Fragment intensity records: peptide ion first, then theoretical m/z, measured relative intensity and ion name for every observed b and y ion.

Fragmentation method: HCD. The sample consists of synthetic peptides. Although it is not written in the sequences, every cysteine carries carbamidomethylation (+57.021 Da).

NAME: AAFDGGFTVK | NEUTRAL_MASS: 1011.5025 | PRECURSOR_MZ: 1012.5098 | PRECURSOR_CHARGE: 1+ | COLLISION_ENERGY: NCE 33
143.081: 7% [b2]
147.113: 31% [y1]
246.181: 25% [y2]
290.150: 7% [b3]
347.229: 62% [y3]
405.177: 19% [b4]
494.297: 35% [y4]
519.220: 39% [b6]
551.319: 24% [y5]
608.340: 100% [y6]
666.288: 19% [b7]
723.367: 32% [y7]
767.336: 24% [b8]
866.404: 5% [b9]
870.436: 26% [y8]
941.473: 9% [y9]

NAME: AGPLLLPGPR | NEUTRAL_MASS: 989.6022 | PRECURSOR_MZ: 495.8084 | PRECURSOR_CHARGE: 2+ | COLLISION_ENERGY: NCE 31
129.066: 2% [b2]
175.119: 1% [y1]
226.119: 17% [b3]
329.193: 3% [y3]
339.203: 12% [b4]
426.246: 100% [y4]
431.779: 26% [y8(2+)]
452.287: 14% [b5]
460.290: 1% [y9(2+)]
539.330: 69% [y5]
565.371: 4% [b6]
652.414: 77% [y6]
765.498: 23% [y7]
862.551: 5% [y8]

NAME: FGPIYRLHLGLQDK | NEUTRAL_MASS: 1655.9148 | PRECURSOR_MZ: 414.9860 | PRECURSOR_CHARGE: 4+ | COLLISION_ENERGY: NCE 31
147.113: 31% [y1]
205.097: 17% [b2]
262.140: 27% [y2]
337.198: 4% [y6(2+)]
390.198: 15% [y3]
414.903: 2% [y10(3+)]
415.234: 8% [b4]
452.598: 6% [y11(3+)]
484.949: 57% [y12(3+)]
492.774: 6% [b8(2+)]
503.282: 13% [y4]
503.956: 46% [y13(3+)]
540.320: 13% [y9(2+)]
560.304: 76% [y5]
577.827: 2% [b10(2+)]
621.851: 100% [y10(2+)]
673.388: 36% [y6]
678.393: 76% [y11(2+)]
698.398: 1% [b12(2+)]
726.920: 2% [y12(2+)]
810.447: 6% [y7]
923.531: 2% [y8]

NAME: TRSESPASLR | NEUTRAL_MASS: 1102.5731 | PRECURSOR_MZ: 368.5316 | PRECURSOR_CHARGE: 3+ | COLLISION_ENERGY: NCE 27
175.119: 17% [y1]
188.121: 2% [y3(2+)]
237.619: 4% [b4(2+)]
258.156: 6% [b2]
272.166: 65% [y5(2+)]
281.135: 6% [b5(2+)]
288.203: 7% [y2]
329.661: 10% [b6(2+)]
345.188: 5% [b3]
375.235: 83% [y3]
446.272: 83% [y4]
474.231: 51% [b4]
501.770: 3% [y9(2+)]
543.325: 55% [y5]
561.263: 100% [b5]
630.357: 2% [y6]
729.353: 2% [b7]

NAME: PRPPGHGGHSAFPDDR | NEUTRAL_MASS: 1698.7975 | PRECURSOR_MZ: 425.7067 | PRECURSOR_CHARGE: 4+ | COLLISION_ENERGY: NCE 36
175.119: 49% [y1]
251.616: 26% [y4(2+)]
253.148: 2% [b5(2+)]
254.161: 37% [b2]
290.146: 100% [y2]
298.488: 25% [b9(3+)]
321.677: 5% [b6(2+)]
325.151: 1% [y5(2+)]
327.499: 7% [b10(3+)]
350.188: 4% [b7(2+)]
378.699: 11% [b8(2+)]
405.173: 26% [y3]
447.228: 37% [b9(2+)]
490.744: 13% [b10(2+)]
502.226: 70% [y4]
505.288: 16% [b5]
526.263: 5% [b11(2+)]
642.347: 9% [b6]
649.294: 15% [y5]
699.369: 4% [b7]
720.331: 5% [y6]
756.390: 22% [b8]
807.363: 4% [y7]

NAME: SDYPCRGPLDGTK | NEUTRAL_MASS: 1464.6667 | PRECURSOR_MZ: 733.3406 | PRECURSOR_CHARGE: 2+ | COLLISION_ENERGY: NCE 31
147.113: 18% [y1]
203.066: 6% [b2]
248.160: 7% [y2]
305.182: 46% [y3]
420.209: 11% [y4]
550.779: 38% [y10(2+)]
632.311: 100% [y11(2+)]
660.288: 4% [b12(2+)]
687.367: 7% [y7]
779.314: 5% [b6]
836.336: 6% [b7]
1003.499: 4% [y9]
1046.472: 7% [b9]
1100.552: 18% [y10]
1161.499: 33% [b10]
1218.521: 5% [b11]
1319.568: 6% [b12]

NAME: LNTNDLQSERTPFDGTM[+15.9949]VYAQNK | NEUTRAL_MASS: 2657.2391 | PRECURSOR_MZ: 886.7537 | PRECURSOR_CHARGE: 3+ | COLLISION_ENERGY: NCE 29
147.113: 15% [y1]
228.134: 100% [b2]
261.156: 45% [y2]
329.182: 25% [b3]
389.214: 20% [y3]
460.251: 40% [y4]
558.252: 15% [b5]
623.315: 45% [y5]
693.822: 30% [y12(2+)]
722.383: 25% [y6]
816.387: 20% [b14(2+)]
822.396: 30% [y14(2+)]
869.419: 45% [y7]
930.433: 75% [y16(2+)]
994.463: 65% [y17(2+)]
1027.488: 60% [y9]
1051.005: 50% [y18(2+)]
1108.518: 50% [y19(2+)]
1142.515: 25% [y10]
1165.540: 60% [y20(2+)]
1216.063: 95% [y21(2+)]
1256.574: 15% [b22(2+)]
1273.085: 20% [y22(2+)]
1386.636: 25% [y12]

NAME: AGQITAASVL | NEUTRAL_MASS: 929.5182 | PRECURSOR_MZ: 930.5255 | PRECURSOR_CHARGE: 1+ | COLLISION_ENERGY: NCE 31
129.066: 10% [b2]
231.170: 7% [y2]
257.124: 100% [b3]
370.208: 31% [b4]
471.256: 22% [b5]
542.293: 43% [b6]
613.330: 37% [b7]
700.362: 19% [b8]

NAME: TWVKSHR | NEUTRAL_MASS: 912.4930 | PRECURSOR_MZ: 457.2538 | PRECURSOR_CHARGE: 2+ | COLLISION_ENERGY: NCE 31
175.119: 25% [y1]
264.156: 2% [y4(2+)]
288.134: 57% [b2]
312.178: 5% [y2]
313.690: 8% [y5(2+)]
387.203: 2% [b3]
399.210: 30% [y3]
406.730: 17% [y6(2+)]
527.305: 63% [y4]
602.330: 1% [b5]
626.373: 100% [y5]
812.453: 3% [y6]

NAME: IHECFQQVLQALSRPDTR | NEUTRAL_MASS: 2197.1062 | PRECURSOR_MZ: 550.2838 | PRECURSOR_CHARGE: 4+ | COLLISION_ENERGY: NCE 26
251.150: 4% [b2]
276.167: 37% [y2]
344.150: 3% [b5(2+)]
366.193: 2% [y6(2+)]
380.193: 2% [b3]
386.219: 5% [y10(3+)]
408.179: 19% [b6(2+)]
422.735: 6% [y7(2+)]
458.254: 19% [y8(2+)]
472.208: 21% [b7(2+)]
488.246: 1% [y4]
521.742: 9% [b8(2+)]
522.283: 48% [y9(2+)]
540.224: 14% [b4]
578.825: 100% [y10(2+)]
628.359: 55% [y11(2+)]
687.292: 17% [b5]
692.389: 48% [y12(2+)]
756.418: 2% [y13(2+)]
815.350: 13% [b6]
943.409: 16% [b7]
1042.477: 7% [b8]